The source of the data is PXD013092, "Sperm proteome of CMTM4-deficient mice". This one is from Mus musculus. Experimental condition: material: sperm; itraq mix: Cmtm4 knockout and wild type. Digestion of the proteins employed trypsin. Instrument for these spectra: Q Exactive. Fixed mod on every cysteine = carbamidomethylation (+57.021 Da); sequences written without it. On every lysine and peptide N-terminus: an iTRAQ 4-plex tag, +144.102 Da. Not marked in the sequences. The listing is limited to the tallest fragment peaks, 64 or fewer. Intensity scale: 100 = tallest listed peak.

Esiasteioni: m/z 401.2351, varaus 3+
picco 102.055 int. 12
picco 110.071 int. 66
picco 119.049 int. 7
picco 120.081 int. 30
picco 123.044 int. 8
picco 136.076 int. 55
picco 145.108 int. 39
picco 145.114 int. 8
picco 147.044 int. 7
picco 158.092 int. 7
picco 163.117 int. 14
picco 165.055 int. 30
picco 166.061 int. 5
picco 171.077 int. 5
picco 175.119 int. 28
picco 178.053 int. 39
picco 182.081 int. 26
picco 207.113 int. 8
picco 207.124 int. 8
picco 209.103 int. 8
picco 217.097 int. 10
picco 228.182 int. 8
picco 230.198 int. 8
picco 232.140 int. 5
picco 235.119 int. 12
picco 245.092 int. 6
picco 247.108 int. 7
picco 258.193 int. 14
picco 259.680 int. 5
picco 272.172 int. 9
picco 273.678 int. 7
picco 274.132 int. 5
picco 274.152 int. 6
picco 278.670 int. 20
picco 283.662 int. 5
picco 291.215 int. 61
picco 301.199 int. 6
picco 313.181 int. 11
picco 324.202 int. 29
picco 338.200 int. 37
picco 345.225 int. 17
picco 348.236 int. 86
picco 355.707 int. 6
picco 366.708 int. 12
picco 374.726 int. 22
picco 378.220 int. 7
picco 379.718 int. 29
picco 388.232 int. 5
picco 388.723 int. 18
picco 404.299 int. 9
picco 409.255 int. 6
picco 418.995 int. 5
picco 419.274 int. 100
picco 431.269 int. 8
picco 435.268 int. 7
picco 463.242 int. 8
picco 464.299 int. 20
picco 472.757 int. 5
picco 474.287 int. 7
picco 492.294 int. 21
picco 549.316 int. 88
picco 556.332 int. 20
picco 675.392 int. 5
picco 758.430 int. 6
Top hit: ISFGPHAGK
Chance of being right: 99%
Close rivals: none in contention
Molecular formula: C50[13C]6H88N14[15N]2O13
Precursor mass error: -2.0 ppm
Matched intensity: 53%
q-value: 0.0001
Precursor neutral mass: 1200.683 Da
Stretches of unproven order: none
Peak annotations:
419.274 y3
549.316 b4
348.236 y2
110.071 imm(H)
291.215 y1
145.108 whole tag
120.081 imm(F)
492.294 b3
464.299 a3
278.670 y4^2
556.332 y4
345.225 b2
258.193 b1
235.119 int(PH)
209.103 int(HA)
230.198 a1
207.124 int(PH-CO)
474.287 b3-H2O
355.707 y6^2
472.757 y8^2